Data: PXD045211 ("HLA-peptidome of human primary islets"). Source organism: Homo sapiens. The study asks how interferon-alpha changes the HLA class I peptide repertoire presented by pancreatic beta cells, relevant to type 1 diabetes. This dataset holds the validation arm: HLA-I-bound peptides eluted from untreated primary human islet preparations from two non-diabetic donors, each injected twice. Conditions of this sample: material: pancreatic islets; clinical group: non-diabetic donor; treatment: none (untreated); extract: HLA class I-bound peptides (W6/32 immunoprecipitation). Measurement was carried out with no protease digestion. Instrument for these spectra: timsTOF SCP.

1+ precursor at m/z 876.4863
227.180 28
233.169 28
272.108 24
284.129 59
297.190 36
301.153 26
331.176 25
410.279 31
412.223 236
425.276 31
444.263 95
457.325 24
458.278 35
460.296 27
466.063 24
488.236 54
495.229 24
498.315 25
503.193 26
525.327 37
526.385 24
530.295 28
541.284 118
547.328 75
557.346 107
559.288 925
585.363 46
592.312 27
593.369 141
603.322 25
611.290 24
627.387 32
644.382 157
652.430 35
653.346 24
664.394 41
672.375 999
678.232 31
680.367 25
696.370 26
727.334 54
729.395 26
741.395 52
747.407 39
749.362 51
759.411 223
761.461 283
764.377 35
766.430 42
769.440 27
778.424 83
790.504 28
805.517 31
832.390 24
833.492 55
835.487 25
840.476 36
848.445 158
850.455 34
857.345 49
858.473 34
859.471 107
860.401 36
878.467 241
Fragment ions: y5 = 593.369, y6 = 664.394, y7 = 761.461, b3 = 284.129, b4 = 412.223, b5 = 559.288, b6 = 672.375, b7 = 759.411, b5-H2O = 541.284, b7-H2O = 741.395, a6 = 644.382, prec-H2O = 858.473, prec-NH3 = 859.471, PAK internal = 297.190, PAKF internal = 444.263, AKFI internal = 460.296, PAKFI internal = 557.346
Proposed peptide: DPAKFISV, 99%
Mods: none; Chemical formula: C41H65N9O12; Monoisotopic mass: 875.4753 Da; Precursor error: +4.3 ppm; Share of listed intensity explained: 65%; Cleavages seen: 7 of 7; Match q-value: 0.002; Protein match: GPN-loop GTPase 2 (GPN2, Q9H9Y4); Protein's organism: Homo sapiens; Observed mass: 875.479 Da